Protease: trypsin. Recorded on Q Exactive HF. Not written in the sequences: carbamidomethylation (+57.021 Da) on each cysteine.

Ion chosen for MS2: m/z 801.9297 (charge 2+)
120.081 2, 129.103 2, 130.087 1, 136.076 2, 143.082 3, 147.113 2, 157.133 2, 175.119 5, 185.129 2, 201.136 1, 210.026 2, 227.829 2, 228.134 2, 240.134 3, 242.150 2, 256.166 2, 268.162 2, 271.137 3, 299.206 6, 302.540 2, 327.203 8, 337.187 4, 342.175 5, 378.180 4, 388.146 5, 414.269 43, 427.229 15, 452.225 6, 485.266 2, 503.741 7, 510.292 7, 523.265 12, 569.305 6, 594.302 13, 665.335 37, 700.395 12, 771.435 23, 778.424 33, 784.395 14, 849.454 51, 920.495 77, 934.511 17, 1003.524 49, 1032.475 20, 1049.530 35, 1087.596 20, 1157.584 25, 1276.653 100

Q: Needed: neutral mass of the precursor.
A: The calculation (m/z − 1.00728) × 2 returns 1601.845 Da.

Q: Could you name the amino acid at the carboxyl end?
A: Lysine, K.

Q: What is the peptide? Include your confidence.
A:
  AAAIAGVDYASAQPAVK, very strong

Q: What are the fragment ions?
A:
1276.653  y13
414.269  y4
1049.530  y10
771.435  y8
594.302  y12-H2O^2+
700.395  y7
327.203  b4
299.206  y3-H2O
143.082  b2
242.150  int(IAG)
228.134  int(AGV)
129.103  y1-H2O
147.113  y1
136.076  Imm-Y
256.166  int(AAI)
130.087  y1-NH3

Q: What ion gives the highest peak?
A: m/z 1276.653 is due to y13, that is, the last 13 residues (AGVDYASAQPAVK), charge 1+.

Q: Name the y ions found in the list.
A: y1, y4, y7, y8, y10 and y13.